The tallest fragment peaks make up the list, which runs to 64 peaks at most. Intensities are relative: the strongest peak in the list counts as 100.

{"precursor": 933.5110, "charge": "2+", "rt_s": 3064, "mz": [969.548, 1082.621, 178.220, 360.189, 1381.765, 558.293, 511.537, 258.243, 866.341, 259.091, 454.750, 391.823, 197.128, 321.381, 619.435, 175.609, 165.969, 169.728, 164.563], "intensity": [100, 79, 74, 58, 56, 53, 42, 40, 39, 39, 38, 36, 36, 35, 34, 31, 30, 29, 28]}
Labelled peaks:
558.293 → y5
969.548 → y9
1082.621 → y10 +I
1381.765 → y13 +GEI
259.091 → b2 +EE
Putative peptide: EELIGEIIGLLQSPAQR
Estimated probability: 90%
Alternatives: none
Mods: none; Calculated mass: 1865.0258 Da; Precursor error: -9.8 ppm; Share of listed intensity explained: 37%; Organism: Flavobacterium johnsoniae; Measured neutral mass: 1865.007 Da; Order not fixed by the main ion series: G5-I7, G9-Q12, S13-R17

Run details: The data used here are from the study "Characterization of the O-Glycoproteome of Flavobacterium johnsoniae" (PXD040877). Origin (species): Flavobacterium johnsoniae UW101. Sample details: strain: UW101; material: soluble fraction; extract: SDS-PAGE gel bands, trypsin digest. Proteins were proteolysed with trypsin. Mass spectrometer used: Orbitrap Fusion Lumos.